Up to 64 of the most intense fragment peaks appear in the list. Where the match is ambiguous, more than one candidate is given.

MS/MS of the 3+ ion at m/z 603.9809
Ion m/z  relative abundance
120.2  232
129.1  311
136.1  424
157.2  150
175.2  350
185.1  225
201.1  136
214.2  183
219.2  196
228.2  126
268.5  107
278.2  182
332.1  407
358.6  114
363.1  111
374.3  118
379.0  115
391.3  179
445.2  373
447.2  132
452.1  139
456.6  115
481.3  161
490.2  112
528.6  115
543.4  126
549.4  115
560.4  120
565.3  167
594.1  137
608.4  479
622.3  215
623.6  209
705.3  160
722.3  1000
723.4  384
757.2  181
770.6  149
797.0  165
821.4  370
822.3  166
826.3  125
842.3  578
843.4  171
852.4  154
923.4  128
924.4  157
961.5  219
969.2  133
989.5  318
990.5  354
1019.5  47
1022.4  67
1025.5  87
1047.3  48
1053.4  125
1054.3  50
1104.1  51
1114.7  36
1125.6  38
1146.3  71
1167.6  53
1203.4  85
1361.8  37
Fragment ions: 129.1 is y1-H2O | 136.1 is immonium Y | 201.1 is y2-NH3 | 228.2 is b3 | 332.1 is y3 | 445.2 is y4 | 452.1 is b5 | 528.6 is y14+++ | 565.3 is b6 | 608.4 is y5 | 622.3 is b7 | 623.6 is y11++ | 705.3 is y6-NH3 | 722.3 is y6 | 797.0 is b15++ | 821.4 is y7 | 822.3 is y7 isotope | 842.3 is b9 | 843.4 is b9 isotope | 989.5 is b10 | 1025.5 is y9
Likeliest peptide: VAGHSLGYGFVNYLNAK
ID confidence: 99%
Modifications: none
Chemical formula: C84H124N22O23
Monoisotopic mass: 1808.9210 Da
Share of listed intensity explained: 51%
Bond coverage: 12 of 16
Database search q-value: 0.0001
Residues the ladder does not order: V1-G3, H4-S5, A16-K17

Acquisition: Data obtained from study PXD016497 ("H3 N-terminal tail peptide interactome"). Taxonomy: Xenopus laevis. Sample conditions: material: egg extract; extract: biotinylated H3.3 N-terminal tail peptide pull-down, streptavidin beads. Digestion: trypsin. Precursors were fragmented using HCD; instrument: Orbitrap Fusion. MS2 resolution: low (0.5 m/z tolerance).